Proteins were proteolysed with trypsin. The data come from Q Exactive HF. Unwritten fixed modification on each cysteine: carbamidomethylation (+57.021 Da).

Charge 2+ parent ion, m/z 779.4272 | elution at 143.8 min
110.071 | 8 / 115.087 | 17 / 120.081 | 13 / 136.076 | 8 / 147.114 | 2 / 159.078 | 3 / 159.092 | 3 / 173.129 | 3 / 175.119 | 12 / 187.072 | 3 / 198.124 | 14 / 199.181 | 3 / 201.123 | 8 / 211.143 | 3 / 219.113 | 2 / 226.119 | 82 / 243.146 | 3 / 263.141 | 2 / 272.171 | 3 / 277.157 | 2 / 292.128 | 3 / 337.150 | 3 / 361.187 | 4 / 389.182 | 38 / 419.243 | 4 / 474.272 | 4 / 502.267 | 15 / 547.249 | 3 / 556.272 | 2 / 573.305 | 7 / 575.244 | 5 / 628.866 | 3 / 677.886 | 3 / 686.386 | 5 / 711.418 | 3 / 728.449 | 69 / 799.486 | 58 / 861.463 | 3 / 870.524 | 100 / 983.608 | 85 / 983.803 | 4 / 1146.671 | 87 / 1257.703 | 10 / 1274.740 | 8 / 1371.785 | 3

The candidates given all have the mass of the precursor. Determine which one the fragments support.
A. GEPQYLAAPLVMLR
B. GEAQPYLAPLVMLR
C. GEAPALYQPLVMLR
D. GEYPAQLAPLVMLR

A, sequence GEPQYLAAPLVMLR. Compare the matched b and y ions: 11 for A, 7 for B, 6 for C and 7 for D.

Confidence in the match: 99%
Ions assigned:
  175.119 y1 +R
  419.243 y3 +ML
  728.449 y6 +PLV
  799.486 y7 +A
  870.524 y8 +A
  983.608 y9 +L
  1146.671 y10 +Y
  1274.740 y11 +Q
  1371.785 y12 +P
  187.072 b2 +GE
  575.244 b5 +PQY
  711.418 y6-17
  1257.703 y11-17
  677.886 y12-17^2+
  159.078 a2
  547.249 a5
  198.124 int. PQ-28
  211.143 int. PL
  226.119 int. PQ
  277.157 int. YL
  292.128 int. QY
  389.182 int. PQY
  502.267 int. PQYL
  573.305 int. PQYLA
  136.076 immonium Y